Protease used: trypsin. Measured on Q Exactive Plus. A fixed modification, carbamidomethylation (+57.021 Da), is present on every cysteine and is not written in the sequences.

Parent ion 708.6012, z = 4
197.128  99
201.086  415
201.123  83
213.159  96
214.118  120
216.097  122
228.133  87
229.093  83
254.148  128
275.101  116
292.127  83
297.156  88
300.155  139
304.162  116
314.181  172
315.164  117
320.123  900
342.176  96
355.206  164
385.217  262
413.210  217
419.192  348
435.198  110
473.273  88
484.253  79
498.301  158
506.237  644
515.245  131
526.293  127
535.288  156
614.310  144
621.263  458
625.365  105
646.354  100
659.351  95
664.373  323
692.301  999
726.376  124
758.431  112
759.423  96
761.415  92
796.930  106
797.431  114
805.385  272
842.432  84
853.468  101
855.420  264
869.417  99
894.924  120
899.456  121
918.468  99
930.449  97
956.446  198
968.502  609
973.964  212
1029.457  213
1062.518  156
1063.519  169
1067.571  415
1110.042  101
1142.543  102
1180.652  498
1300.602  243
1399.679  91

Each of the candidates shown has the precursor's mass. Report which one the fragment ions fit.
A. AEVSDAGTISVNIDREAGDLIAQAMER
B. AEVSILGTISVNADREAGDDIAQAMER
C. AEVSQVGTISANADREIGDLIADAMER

Candidate C, AEVSQVGTISANADREIGDLIADAMER.

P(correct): 99%
Ions assigned:
* 692.30 = y6+
* 506.24 = y4+
* 621.26 = y5+
* 201.09 = b2+
* 805.39 = y7+
* 973.96 = y18++
* 614.31 = b6+
* 300.16 = b3+
* 515.25 = b5+
* 894.92 = y16++
* 315.16 = internal VSQ
* 304.16 = y2+
* 435.20 = y3+
* 918.47 = y8+
* 930.45 = y17++
* 297.16 = internal VSQ-H2O